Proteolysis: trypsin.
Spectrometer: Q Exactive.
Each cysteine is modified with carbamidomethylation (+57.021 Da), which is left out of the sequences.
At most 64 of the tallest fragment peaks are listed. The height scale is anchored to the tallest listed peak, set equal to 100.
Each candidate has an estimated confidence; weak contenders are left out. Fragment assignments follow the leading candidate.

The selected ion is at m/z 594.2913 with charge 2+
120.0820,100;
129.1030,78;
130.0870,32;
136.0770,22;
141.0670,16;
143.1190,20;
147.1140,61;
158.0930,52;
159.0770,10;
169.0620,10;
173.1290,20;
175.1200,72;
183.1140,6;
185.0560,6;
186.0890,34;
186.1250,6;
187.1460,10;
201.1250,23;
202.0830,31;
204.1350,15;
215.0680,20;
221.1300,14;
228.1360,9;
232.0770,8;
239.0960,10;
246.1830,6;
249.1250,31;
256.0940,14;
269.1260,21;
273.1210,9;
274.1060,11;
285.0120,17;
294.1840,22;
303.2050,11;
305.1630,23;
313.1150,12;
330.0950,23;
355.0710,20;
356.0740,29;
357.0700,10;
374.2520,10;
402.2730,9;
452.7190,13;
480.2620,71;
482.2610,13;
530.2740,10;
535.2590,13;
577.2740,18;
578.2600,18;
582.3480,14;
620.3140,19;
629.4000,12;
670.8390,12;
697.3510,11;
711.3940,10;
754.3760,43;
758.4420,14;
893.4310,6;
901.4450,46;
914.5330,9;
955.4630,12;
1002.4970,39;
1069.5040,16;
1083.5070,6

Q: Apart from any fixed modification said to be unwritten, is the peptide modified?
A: No, there is none to report.

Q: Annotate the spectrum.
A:
147.1140: y1 +K
294.1840: y2 +F
482.2610: y4 +ST
697.3510: y6 +NT
754.3760: y7 +G
901.4450: y8 +F
1002.4970: y9 +T
186.0890: b2 +NA
129.1030: y1-18
130.0870: y1-17
169.0620: b2-17
269.1260: b3-18
158.0930: a2
273.1210: int(GNT)
120.0820: Imm-F

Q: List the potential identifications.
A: NATFGNTSTFK (99%)